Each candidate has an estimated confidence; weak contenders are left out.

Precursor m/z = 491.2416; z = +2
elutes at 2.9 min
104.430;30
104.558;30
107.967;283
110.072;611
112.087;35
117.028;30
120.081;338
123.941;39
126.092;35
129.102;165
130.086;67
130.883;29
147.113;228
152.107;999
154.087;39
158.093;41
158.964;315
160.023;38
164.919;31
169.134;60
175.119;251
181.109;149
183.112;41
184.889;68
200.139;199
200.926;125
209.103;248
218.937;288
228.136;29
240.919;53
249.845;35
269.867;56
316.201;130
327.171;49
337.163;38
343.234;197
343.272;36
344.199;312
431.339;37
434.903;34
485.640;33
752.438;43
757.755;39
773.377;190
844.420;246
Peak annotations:
ion	m/z
y1 +R	175.119
y6	773.377
y7 +A	844.420
b2 +HA	209.103
y1-NH3	158.093
a2	181.109
immonium H	110.072
immonium R-NH3	112.087
Candidate: HAESK(cr)ADR
Estimated confidence: fairly confident, 90%
Bonds covered: 3 of 7 | From protein: Translation initiation factor IF-2 (infB, P0A706) | Order not shown by the fragments: E3-D7

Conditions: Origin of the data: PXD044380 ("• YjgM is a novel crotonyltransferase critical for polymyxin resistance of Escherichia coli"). organism=Escherichia coli. Cleavage enzyme: trypsin. The mass spectrometer used was Q Exactive, with HCD as the fragmentation method.